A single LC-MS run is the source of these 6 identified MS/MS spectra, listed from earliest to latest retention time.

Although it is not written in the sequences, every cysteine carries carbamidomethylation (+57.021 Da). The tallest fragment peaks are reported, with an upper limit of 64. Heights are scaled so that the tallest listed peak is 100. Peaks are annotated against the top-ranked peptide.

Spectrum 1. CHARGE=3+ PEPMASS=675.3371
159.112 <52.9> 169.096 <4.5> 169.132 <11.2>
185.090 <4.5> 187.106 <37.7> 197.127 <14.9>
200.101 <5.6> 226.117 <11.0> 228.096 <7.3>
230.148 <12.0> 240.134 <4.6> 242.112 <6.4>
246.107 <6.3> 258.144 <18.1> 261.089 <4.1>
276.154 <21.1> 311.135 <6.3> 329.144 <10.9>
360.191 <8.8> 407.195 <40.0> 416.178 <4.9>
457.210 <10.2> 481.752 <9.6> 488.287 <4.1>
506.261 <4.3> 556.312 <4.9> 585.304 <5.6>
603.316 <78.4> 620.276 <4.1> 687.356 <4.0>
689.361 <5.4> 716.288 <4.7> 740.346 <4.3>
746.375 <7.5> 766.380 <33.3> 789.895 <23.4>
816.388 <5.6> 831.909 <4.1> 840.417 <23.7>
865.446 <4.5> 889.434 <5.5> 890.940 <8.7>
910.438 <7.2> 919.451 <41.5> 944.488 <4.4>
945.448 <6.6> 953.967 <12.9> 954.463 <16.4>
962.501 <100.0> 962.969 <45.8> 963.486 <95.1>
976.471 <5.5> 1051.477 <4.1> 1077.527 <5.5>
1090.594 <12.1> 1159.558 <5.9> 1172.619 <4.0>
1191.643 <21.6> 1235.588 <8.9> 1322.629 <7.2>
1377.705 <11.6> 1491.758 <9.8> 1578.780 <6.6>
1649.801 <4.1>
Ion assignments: 276.154 [y(2)+], 407.195 [y(3)+], 506.261 [y(4)+], 603.316 [y(5)+], 766.380 [y(6)+], 865.446 [y(7)+], 962.501 [y(8)+], 481.752 [y(8)++], 1090.594 [y(9)+], 1191.643 [y(10)+], 1377.705 [y(12)+], 689.361 [y(12)++], 1491.758 [y(13)+], 746.375 [y(13)++], 1578.780 [y(14)+], 789.895 [y(14)++], 840.417 [y(15)++], 890.940 [y(16)++], 919.451 [y(17)++], 962.969 [y(18)++], 187.106 [b(2)+], 1159.558 [b(12)+], 258.144 [y(2)-H2O+], 585.304 [y(5)-H2O+], 944.488 [y(8)-H2O+], 831.909 [y(15)-NH3++], 910.438 [y(17)-H2O++], 953.967 [y(18)-H2O++], 954.463 [y(18)-NH3++], 169.096 [b(2)-H2O+], 226.117 [b(3)-H2O+], 159.112 [a(2)+], 169.132 [int(PV-CO)], 197.127 [int(PV)], 228.096 [int(SGT-H2O)], 230.148 [int(TK)], 246.107 [int(SGT)], 261.089 [int(ME)], 360.191 [int(PVY)], 457.210 [int(PVME)], 488.287 [int(KPVY)], 556.312 [int(PVYPV)], 687.356 [int(PVYPVM)]
Call: VSGTTSNGETKPVYPVMEK 99%
Modified residues: none
Error: -1.8 ppm

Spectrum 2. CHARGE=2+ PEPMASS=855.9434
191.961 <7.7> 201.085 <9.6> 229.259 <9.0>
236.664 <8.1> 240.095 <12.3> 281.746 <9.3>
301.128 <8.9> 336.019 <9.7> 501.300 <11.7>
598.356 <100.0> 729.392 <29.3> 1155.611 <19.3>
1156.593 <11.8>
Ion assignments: 501.300 [y(5)+], 598.356 [y(6)+], 729.392 [y(7)+], 1155.611 [y(11)+], 201.085 [b(2)+]
Call: AEQQVNQLAMPPASVK 90%
Modified residues: none
Error: -2.8 ppm

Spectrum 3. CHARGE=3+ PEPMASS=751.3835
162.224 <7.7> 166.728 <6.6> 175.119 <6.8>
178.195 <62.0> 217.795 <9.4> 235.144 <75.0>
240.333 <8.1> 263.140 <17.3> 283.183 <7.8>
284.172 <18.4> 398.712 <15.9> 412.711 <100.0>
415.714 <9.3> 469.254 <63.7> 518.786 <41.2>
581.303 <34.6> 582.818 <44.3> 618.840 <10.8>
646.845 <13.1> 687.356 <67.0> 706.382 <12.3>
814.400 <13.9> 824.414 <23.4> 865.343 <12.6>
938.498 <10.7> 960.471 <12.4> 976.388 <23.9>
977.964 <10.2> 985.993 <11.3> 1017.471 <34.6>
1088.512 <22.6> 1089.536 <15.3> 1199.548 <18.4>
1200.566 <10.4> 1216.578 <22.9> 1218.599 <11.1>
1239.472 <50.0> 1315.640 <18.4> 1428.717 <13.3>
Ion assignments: 284.172 [y(2)+], 581.303 [y(5)+], 1017.471 [y(9)+], 1088.512 [y(10)+], 1216.578 [y(11)+], 1315.640 [y(12)+], 1428.717 [y(13)+], 687.356 [b(6)+], 824.414 [b(7)+], 412.711 [b(7)++], 469.254 [b(8)++], 518.786 [b(9)++], 582.818 [b(10)++], 646.845 [b(12)++], 1199.548 [y(11)-NH3+]
Call: RFPSAQHLVQAGFMTPAEHK 90%
Modified residues: none
Error: -1.5 ppm

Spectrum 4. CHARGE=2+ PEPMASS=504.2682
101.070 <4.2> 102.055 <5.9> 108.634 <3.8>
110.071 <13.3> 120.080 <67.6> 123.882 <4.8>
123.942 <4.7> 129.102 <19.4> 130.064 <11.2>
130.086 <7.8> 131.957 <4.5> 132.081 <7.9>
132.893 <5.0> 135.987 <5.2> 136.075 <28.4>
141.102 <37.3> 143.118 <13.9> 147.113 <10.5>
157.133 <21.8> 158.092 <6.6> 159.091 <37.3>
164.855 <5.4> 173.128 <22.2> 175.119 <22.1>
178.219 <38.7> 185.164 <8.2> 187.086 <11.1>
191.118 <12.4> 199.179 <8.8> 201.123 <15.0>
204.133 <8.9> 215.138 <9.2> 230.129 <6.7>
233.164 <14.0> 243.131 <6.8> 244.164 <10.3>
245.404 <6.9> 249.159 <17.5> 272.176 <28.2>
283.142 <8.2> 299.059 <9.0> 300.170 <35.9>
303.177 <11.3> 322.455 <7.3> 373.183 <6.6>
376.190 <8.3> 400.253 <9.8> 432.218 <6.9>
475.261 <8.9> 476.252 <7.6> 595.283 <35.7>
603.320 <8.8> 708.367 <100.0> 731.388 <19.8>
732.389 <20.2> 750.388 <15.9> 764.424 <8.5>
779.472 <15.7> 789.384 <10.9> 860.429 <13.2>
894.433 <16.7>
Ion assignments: 175.119 [y(1)+], 303.177 [y(3)+], 432.218 [y(4)+], 595.283 [y(5)+], 708.367 [y(6)+], 300.170 [b(2)+], 158.092 [y(1)-NH3+], 272.176 [a(2)+], 102.055 [imm E], 136.075 [imm Y], 159.091 [imm W]
Call: LWLYEGAR 99%
Modified residues: none
Error: -1.8 ppm

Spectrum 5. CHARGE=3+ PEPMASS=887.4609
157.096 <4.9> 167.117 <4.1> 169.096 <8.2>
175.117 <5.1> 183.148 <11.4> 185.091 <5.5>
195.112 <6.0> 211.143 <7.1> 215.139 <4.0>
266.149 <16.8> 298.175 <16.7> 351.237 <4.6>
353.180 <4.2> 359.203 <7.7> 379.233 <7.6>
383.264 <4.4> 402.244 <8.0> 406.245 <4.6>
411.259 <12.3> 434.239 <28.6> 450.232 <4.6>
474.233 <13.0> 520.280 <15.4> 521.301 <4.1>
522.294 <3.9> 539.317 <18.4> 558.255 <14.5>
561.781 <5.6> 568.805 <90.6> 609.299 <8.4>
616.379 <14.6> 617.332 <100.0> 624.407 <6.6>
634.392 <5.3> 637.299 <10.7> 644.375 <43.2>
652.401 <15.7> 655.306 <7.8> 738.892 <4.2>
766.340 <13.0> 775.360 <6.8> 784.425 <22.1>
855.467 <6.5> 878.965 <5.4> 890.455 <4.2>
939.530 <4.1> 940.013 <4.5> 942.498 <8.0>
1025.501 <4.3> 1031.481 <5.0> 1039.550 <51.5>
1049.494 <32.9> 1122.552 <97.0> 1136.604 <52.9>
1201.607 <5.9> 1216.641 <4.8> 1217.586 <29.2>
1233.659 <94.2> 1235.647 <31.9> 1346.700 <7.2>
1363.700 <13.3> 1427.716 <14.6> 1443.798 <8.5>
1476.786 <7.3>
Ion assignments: 175.117 [y(1)+], 359.203 [y(3)+], 784.425 [y(7)+], 855.467 [y(8)+], 942.498 [y(9)+], 1039.550 [y(10)+], 520.280 [y(10)++], 1136.604 [y(11)+], 568.805 [y(11)++], 1233.659 [y(12)+], 617.332 [y(12)++], 1443.798 [y(14)+], 655.306 [b(6)+], 1049.494 [b(10)+], 1217.586 [b(12)+], 1427.716 [b(14)+], 1216.641 [y(12)-NH3+], 474.233 [b(5)-H2O+], 637.299 [b(6)-H2O+], 766.340 [b(7)-H2O+], 1031.481 [b(10)-H2O+], 157.096 [int(PS-CO)], 167.117 [int(PP-CO)], 169.096 [int(PA)], 183.148 [int(PL-CO)], 185.091 [int(PS)], 195.112 [int(PP)], 211.143 [int(PL)], 266.149 [int(PPA)], 298.175 [int(PSL)], 353.180 [int(PPSA)], 379.233 [int(PAPL)], 434.239 [int(PPAPA)], 450.232 [int(PPPSA)], 558.255 [int(PPAYE)]
Call: EPPPAYEPPAPAPLPPPSAPSLQPSR 90%
Modified residues: none
Error: -1.4 ppm

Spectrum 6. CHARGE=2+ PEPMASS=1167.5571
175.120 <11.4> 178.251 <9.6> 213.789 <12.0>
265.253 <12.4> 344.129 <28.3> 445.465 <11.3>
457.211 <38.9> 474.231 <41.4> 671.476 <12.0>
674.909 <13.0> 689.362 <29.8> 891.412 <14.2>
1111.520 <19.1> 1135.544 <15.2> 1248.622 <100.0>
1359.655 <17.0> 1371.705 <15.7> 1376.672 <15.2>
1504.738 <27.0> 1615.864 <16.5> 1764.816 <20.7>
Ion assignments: 175.120 [y(1)+], 474.231 [y(4)+], 689.362 [y(6)+], 891.412 [y(8)+], 1248.622 [y(11)+], 1376.672 [y(12)+], 1504.738 [y(13)+], 1764.816 [y(15)+], 457.211 [b(4)+], 1359.655 [y(12)-NH3+], 344.129 [int(PMD)]
Call: IPMDIMEQQPFLSDSKPSDR 90%
Modified residues: none
Error: -1.5 ppm

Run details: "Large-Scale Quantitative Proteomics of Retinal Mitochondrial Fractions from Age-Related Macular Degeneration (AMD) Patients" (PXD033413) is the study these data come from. The material is from Homo sapiens. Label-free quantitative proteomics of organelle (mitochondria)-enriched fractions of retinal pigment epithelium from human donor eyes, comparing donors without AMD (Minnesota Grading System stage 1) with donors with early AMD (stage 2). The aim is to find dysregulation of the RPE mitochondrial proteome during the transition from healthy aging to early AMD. Sample details: material: retinal pigment epithelium, organelle-enriched fraction; clinical group: no AMD (Minnesota Grading System stage 1). Cleaved with trypsin. The instrument was Orbitrap Fusion Lumos.